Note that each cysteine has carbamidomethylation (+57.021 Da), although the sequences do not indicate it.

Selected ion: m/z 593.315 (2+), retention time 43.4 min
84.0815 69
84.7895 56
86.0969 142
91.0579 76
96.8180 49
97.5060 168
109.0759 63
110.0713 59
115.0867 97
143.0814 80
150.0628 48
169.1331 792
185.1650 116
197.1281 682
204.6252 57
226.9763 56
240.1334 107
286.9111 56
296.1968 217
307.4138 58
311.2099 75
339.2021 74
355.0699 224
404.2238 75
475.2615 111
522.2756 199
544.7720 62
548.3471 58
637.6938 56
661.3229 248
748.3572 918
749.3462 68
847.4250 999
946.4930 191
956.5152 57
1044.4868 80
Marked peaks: 115.09 [a2], 143.08 [b2], 169.13 [int(PV-28)], 197.13 [int(PV)], 240.13 [b3], 296.20 [int(PVV)], 311.21 [a4], 339.20 [b4], 404.22 [y4], 475.26 [y5], 522.28 [y11(2+)], 661.32 [y7], 748.36 [y8], 847.43 [y9], 946.49 [y10]
Possible identities:
1. AAPVVSGEAAASR (0.99)
Modifications: none; Molecular formula: C49H84N16O18; Calculated mass: 1184.6149 Da; Share of listed intensity explained: 74%; Bond coverage: 7 of 12; Source protein: Uncharacterized protein (C3747_29g150, A0A2V2X4T4); Position in protein: 13-25; Neutral mass: 1184.615 Da; Cleavage: one end was not made by the enzyme; Residues whose order the peaks leave open: G7-E8, A10-R13

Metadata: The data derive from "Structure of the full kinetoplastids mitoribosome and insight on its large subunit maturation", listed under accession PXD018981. Organisms in this study: Leishmania tarentolae and Trypanosoma cruzi cruzi. Enzyme: trypsin. Which instrument? Q Exactive.